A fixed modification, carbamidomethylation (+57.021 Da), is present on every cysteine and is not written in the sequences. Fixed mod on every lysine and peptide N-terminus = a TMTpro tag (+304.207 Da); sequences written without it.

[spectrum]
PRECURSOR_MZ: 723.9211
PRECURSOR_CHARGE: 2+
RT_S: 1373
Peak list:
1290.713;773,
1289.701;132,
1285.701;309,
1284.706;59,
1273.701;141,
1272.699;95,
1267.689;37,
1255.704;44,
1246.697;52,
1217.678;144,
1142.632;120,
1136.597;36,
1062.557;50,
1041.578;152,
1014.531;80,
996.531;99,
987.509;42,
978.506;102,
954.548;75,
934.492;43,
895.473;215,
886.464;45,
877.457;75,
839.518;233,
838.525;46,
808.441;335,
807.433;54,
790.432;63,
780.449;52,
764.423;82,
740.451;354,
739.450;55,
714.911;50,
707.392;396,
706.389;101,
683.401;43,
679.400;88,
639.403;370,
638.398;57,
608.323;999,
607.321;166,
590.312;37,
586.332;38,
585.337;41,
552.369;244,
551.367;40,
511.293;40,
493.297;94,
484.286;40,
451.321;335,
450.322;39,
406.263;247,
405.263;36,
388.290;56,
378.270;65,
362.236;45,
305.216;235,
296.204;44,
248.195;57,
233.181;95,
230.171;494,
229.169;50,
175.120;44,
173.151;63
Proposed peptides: {"TSDVTSTK": 0.99}
PTMs: only the fixed ones | Molecular formula: C49[13C]14H109N11[15N]4O22 | Calculated monoisotopic mass: 1445.8223 Da | Explained intensity: 54% | Cleavages seen: 7 of 7 | Protein: Probable ATP-dependent RNA helicase DDX6 (Ddx6, P54823) | Protein positions: 87-94 | Species: Mus musculus | Measured neutral mass: 1445.828 Da | Residues the ladder does not order: none
Fragment annotation: whole tag 305.22, a(1)+ 378.27, b(1)+ 406.26, y(1)+ 451.32, b(2)+ 493.30, y(2)+ 552.37, b(3)-H2O+ 590.31, b(3)+ 608.32, y(3)+ 639.40, a(4)+ 679.40, b(4)+ 707.39, prec-H2O++ 714.91, y(4)+ 740.45, a(5)+ 780.45, b(5)-H2O+ 790.43, b(5)+ 808.44, y(5)+ 839.52, b(6)-H2O+ 877.46, b(6)+ 895.47, y(6)+ 954.55, b(7)-H2O+ 978.51, y(7)+ 1041.58

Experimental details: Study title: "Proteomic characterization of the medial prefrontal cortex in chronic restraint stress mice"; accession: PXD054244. Organism(s): Mus musculus. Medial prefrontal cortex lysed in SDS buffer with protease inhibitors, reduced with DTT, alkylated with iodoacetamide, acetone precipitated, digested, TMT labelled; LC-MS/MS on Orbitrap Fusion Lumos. Experimental condition: material: medial prefrontal cortex. Digested with trypsin. The data come from Orbitrap Fusion Lumos.